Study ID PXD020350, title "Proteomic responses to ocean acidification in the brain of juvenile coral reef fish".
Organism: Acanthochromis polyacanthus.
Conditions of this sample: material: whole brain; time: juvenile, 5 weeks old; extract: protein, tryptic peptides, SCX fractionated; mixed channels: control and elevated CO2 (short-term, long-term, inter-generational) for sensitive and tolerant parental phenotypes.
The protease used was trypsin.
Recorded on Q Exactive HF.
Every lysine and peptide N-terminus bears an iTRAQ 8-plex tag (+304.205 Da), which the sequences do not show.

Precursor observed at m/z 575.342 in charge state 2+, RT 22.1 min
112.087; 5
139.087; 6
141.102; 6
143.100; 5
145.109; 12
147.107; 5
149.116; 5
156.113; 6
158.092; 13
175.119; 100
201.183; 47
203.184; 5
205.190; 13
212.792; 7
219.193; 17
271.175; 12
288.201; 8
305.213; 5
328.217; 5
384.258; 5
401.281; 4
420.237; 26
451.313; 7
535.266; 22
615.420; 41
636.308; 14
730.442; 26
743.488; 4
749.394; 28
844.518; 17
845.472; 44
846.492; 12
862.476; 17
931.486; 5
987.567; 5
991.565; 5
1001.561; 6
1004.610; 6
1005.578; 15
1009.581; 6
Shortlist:
* DDTLLLR, 0.98
Mods: only the fixed ones | Formula: C43[13C]7H88N13[15N]O16 | Calculated monoisotopic mass: 1148.6708 Da | Intensity explained: 55% | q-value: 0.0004 | Precursor neutral mass: 1148.669 Da | Residues whose order the peaks leave open: none
Assignments: 175.119 y(1), 615.420 y(5), 749.394 b(4), 420.237 b(1), 730.442 y(6), 535.266 b(2), 862.476 b(5), 636.308 b(3), 158.092 y(1)-17, 271.175 y(2)-17, 288.201 y(2), 112.087 immonium R-17, 305.213 cleaved tag, 384.258 y(3)-17, 401.281 y(3)